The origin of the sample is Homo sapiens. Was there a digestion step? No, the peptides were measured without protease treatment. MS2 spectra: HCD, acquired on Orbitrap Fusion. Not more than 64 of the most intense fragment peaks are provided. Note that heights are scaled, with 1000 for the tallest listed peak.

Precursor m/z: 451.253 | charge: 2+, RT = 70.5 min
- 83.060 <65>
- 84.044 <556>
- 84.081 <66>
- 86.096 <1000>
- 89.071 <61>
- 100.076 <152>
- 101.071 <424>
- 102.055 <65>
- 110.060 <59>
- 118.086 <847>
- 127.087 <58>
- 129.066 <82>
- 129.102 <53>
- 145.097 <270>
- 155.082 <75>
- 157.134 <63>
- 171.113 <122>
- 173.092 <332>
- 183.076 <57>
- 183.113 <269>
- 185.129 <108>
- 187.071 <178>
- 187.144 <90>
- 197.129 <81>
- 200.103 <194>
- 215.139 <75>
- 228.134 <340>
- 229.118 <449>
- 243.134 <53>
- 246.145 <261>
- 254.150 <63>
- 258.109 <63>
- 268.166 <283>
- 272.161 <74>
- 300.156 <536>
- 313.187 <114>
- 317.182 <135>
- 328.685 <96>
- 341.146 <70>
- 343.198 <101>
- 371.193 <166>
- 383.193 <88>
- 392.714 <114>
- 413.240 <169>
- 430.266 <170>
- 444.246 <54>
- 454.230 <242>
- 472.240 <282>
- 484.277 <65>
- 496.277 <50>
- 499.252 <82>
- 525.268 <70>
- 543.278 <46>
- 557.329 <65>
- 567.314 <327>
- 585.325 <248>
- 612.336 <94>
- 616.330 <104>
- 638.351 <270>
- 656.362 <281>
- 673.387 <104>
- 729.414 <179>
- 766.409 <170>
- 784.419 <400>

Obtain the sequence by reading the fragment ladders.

The uncharged mass of the precursor at m/z 451.253 (2+) is 900.491 Da.

We read the y series from the C-terminus, starting from water plus a proton (19.018):
y1 118.086: +99.068 = V
y2 246.145: +128.059 = Q
y3 317.182: +71.037 = A
y4 430.266: +113.084 = L/I
y? 616.330: +186.064 = a gap (could be W, or A + D, or E + G, in either order)
y? 729.414: +113.084 = L/I
From the last y ion up to MH+: 172.08 = a gap (could be A + T, in either order)

Reading from the N-terminal end, the b series starts at a proton (1.007):
b2 173.092: +172.085 = a gap (could be A + T, in either order)
b4 343.198: +170.106 = a gap (could be A + V, or G + L/I, in either order)
b5 472.240: +129.042 = E
b6 585.325: +113.085 = L/I
b7 656.362: +71.037 = A
b8 784.419: +128.057 = Q
Difference between MH+ less water and the last b ion: 99.07 = V

From b 343.198, y 616.330 and the neutral mass: 57.02 = G

That gives [172.085 Da]LGELAQV; these steps do not settle the rest. L = Leu or Ile.

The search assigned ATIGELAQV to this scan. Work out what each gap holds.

172.085 Da is AT, whose residues add up to 172.085.
Peptide mass: 900.492 Da (calculated).

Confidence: very strong
Labelled peaks: 84.044 -> Imm-E-H2O | 86.096 -> Imm-L/I | 100.076 -> y1-H2O | 101.071 -> Imm-Q | 102.055 -> Imm-E | 118.086 -> y1 | 145.097 -> a2 | 155.082 -> b2-H2O | 157.134 -> int. LA-CO | 171.113 -> int. IG | 173.092 -> b2 | 185.129 -> int. LA | 187.071 -> int. GE | 187.144 -> int. TI-CO | 197.129 -> int. TI-H2O | 200.103 -> int. AQ | 215.139 -> int. TI | 228.134 -> y2-H2O | 229.118 -> y2-NH3 | 243.134 -> int. EL | 246.145 -> y2 | 254.150 -> int. TIG-H2O | 268.166 -> b3-H2O | 272.161 -> int. TIG | 300.156 -> y3-NH3 | 313.187 -> int. LAQ | 317.182 -> y3 | 343.198 -> b4 | 371.193 -> int. GELA | 413.240 -> y4-NH3 | 430.266 -> y4 | 444.246 -> a5 | 454.230 -> b5-H2O | 472.240 -> b5 | 557.329 -> a6 | 567.314 -> b6-H2O | 585.325 -> b6 | 616.330 -> y6 | 638.351 -> b7-H2O | 656.362 -> b7 | 729.414 -> y7 | 766.409 -> b8-H2O | 784.419 -> b8